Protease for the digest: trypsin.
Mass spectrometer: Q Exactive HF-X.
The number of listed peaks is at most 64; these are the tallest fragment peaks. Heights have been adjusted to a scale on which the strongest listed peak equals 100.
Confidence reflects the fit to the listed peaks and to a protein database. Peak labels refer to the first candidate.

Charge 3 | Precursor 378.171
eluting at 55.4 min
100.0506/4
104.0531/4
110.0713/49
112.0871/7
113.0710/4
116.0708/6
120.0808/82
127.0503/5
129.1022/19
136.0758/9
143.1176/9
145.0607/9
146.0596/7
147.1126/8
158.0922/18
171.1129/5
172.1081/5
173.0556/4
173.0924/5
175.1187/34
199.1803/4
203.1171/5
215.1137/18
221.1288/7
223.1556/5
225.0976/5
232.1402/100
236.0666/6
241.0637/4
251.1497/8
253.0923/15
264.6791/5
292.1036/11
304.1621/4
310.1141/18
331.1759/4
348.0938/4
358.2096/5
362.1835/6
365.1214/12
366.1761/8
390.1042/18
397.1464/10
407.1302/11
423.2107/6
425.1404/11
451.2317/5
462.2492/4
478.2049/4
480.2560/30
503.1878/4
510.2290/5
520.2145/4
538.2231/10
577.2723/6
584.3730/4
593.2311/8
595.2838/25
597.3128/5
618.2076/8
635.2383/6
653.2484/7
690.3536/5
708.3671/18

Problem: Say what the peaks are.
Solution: 175.1187 y1 +R, 480.2560 y4 +SFA, 595.2838 y5 +D, 708.3671 y6 +L, 173.0556 b2 +DG, 425.1404 b4 +DH, 538.2231 b5 +L, 653.2484 b6 +D, 158.0922 y1-NH3, 462.2492 y4-H2O, 577.2723 y5-H2O, 690.3536 y6-H2O, 407.1302 b4-H2O, 520.2145 b5-H2O, 635.2383 b6-H2O, 145.0607 a2, 397.1464 a4, 510.2290 a5, 223.1556 int. HL-CO, 225.0976 int. DH-CO, 251.1497 int. HL, 253.0923 int. DH, 310.1141 int. GDH, 366.1761 int. DHL, 110.0713 Imm-H, 112.0871 Imm-R-NH3, 120.0808 Imm-F

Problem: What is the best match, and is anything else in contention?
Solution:
1) DGDHLDSFAR	high

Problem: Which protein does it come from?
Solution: N-acylglucosamine 2-epimerase (DPMN_046875, A0A9D4DAG4, Dreissena polymorpha), residues 68 to 77.

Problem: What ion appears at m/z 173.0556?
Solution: m/z 173.0556 is labelled b2, which refers to the first 2 residues (DG), charge 1+.